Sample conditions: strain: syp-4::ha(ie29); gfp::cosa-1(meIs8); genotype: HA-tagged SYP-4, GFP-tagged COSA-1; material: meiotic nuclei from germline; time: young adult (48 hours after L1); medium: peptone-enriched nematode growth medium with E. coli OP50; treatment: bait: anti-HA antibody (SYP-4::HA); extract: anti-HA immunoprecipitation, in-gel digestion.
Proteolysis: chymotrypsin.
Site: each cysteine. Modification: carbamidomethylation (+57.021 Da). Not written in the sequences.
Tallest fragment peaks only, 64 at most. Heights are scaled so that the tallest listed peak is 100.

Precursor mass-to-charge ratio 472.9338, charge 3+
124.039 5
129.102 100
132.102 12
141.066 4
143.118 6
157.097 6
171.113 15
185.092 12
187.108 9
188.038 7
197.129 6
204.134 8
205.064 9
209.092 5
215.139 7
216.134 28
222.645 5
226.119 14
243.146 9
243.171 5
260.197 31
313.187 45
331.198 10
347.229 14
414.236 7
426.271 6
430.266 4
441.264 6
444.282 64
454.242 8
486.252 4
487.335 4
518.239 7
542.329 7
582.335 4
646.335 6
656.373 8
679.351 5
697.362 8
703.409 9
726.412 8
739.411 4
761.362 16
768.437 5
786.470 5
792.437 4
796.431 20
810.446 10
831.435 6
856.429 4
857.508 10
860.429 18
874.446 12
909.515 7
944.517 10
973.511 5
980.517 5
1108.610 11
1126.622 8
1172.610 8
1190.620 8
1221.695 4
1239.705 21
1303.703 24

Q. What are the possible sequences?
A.
#1 LGM[+15.9949]NKAKDVPSKL - very high

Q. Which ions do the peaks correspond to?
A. 132.102 y1, 260.197 y2, 347.229 y3, 444.282 y4, 222.645 y4++, 786.470 y7, 857.508 y8, 1303.703 y12, 171.113 b2, 874.446 b8, 973.511 b9, 243.171 y2-NH3, 426.271 y4-H2O, 1239.705 y12-CH4SO, 810.446 b8-CH4SO, 856.429 b8-H2O, 909.515 b9-CH4SO, 1221.695 b12-CH4SO, 143.118 a2, 313.187 internal PSK, 414.236 internal AKDV